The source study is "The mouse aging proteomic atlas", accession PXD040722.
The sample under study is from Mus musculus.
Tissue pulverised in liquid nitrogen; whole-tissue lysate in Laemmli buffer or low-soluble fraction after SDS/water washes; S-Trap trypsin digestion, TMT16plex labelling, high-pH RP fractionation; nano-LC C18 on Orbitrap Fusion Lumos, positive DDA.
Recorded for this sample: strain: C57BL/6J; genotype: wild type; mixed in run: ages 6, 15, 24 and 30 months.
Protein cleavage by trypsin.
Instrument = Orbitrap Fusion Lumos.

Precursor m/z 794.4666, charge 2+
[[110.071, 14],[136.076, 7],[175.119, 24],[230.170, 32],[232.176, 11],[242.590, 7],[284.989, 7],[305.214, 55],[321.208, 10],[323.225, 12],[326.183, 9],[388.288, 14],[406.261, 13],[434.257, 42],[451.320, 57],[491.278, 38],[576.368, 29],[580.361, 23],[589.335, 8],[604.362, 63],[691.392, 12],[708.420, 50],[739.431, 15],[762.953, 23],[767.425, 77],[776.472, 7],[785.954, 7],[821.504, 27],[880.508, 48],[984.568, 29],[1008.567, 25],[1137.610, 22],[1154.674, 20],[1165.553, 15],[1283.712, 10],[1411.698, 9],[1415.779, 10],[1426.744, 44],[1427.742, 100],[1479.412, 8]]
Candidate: [TMTpro]-EGIYIQEK[TMTpro] (prob. 99%)
Chemical formula: C60[13C]14H120N12[15N]4O21; Calculated monoisotopic mass: 1586.9165 Da; Precursor error: +1.3 ppm; Intensity explained: 64%; Source protein: Dystonin (Dst, Q91ZU6); Position in protein: 5833-5840; Protein's organism: Mus musculus; Precursor neutral mass: 1586.919 Da
Peak assignments: 136.08: immonium Y, 305.21: tag ion, 406.26: a1, 434.26: b1, 451.32: y1, 491.28: b2, 576.37: a3, 580.36: y2, 604.36: b3, 691.39: y3-NH3, 708.42: y3, 739.43: a4, 767.43: b4, 785.95: precursor-NH3^2+, 821.50: y4, 880.51: b5, 984.57: y5, 1008.57: b6, 1137.61: b7, 1154.67: y7